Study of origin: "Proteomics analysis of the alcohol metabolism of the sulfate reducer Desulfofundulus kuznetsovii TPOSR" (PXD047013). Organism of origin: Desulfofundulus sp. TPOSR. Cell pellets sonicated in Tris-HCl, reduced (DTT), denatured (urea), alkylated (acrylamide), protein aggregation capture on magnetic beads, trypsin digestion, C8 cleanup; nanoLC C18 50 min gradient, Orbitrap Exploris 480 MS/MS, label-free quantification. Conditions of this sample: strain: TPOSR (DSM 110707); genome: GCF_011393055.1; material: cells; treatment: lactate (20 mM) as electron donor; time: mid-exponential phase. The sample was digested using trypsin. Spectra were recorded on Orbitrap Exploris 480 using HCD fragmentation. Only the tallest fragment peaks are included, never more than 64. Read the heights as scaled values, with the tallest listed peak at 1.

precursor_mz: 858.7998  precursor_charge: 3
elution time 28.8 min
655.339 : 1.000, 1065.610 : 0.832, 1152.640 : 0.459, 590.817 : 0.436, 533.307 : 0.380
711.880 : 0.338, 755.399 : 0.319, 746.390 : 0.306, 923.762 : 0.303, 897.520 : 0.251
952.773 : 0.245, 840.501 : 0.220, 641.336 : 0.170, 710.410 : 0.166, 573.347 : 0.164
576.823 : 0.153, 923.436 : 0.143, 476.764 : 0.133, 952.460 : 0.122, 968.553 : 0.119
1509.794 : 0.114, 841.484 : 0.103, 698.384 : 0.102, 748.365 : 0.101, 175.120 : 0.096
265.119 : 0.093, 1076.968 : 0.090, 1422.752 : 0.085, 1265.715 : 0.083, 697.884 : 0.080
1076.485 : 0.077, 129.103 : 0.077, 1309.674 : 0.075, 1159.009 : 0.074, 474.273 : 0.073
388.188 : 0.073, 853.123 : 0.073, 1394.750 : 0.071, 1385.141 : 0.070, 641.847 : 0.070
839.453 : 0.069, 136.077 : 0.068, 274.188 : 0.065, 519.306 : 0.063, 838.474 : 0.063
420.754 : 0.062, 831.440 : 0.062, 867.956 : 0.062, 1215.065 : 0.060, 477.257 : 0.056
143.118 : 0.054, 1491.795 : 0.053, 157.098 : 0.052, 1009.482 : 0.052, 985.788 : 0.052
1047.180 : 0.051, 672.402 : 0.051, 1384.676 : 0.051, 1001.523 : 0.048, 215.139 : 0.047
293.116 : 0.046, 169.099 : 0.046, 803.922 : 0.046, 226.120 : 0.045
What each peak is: 169.099 = PA internal; 175.120 = y1; 226.120 = PAG internal; 274.188 = y2; 420.754 = y8++; 474.273 = y4; 476.764 = b10++; 533.307 = b11++; 573.347 = b5; 576.823 = y12++; 590.817 = b12++; 655.339 = b13++; 672.402 = y6; 697.884 = y14++; 698.384 = y14++ isotope; 710.410 = b6; 711.880 = b14++; 746.390 = b15-H2O++; 755.399 = b15++; 803.922 = b16++; 831.440 = y17-H2O++; 838.474 = b8; 839.453 = b17++; 840.501 = y8; 853.123 = parent-NH3+++; 867.956 = b18++; 897.520 = y9; 968.553 = y10; 1001.523 = b21++; 1065.610 = b11; 1152.640 = y12; 1265.715 = y13; 1309.674 = b13; 1394.750 = y14; 1422.752 = b14; 1491.795 = b15-H2O; 1509.794 = b15
Possible sequences:
- RAFVVHGAGGLDEISPAGPAVVAEVR	very high, 99%
Mods: none
Precursor error: +2.4 ppm
Bond coverage: 17 of 25
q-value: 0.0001
Observed mass: 2573.378 Da
Stretches of unproven order: R1-V5, G7-A8, P19-A20, A23-E24